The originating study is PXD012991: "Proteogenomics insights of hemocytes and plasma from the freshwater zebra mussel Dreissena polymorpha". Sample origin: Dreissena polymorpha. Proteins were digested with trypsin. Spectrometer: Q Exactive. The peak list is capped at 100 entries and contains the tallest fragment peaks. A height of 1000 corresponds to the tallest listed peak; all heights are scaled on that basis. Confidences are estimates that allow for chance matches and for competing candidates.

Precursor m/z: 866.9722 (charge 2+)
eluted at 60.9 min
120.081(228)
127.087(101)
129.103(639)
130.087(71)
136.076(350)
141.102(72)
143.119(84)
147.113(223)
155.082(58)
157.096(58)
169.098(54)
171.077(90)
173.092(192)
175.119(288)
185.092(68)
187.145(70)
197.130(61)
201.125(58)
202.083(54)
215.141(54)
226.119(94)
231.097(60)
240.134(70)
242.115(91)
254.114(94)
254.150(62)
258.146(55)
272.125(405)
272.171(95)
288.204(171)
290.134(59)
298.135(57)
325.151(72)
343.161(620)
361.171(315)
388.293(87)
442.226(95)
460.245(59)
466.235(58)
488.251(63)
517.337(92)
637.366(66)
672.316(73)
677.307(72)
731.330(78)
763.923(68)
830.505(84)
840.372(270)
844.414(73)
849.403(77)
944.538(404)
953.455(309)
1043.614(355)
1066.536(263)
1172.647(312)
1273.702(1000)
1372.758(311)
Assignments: y11 1273.702; y1-H2O 129.103; b4-H2O 343.161; b3-H2O 272.125; y8 944.538; y9 1043.614; b4 361.171; y10 1172.647; y12 1372.758; y1 147.113; internal TA 173.092; b5-H2O 442.226; y4 517.337; b2-H2O 171.077; y3 388.293; y7 830.505; b7-H2O 672.316; y1-NH3 130.087; internal EK-H2O 240.134; y14-H2O++ 763.923; y11++ 637.366; internal TE 231.097; b5 460.245; b3 290.134; internal TA-H2O 155.082; internal VT 201.125; internal EK 258.146
Suggested sequence: TSTAVTEVNAELEKLK
Certainty: 99%
Formula: C74H129N19O28
Monoisotopic mass: 1731.9254 Da
Share of listed intensity explained: 63%
Protein match: Uncharacterized protein (DPMN_088340, A0A9D4QX75)
Protein positions: 849-864
Measured neutral mass: 1731.930 Da
Residues whose order the peaks leave open: T1-T3, A10-L12, K14-L15
Probable second peptide in the scan: YSNSDVIIYVGC[Carbamidomethyl]GER (2+, m/z 866.41): y1 175.119; y6 677.307; y7 840.372; y8 953.455; y9 1066.536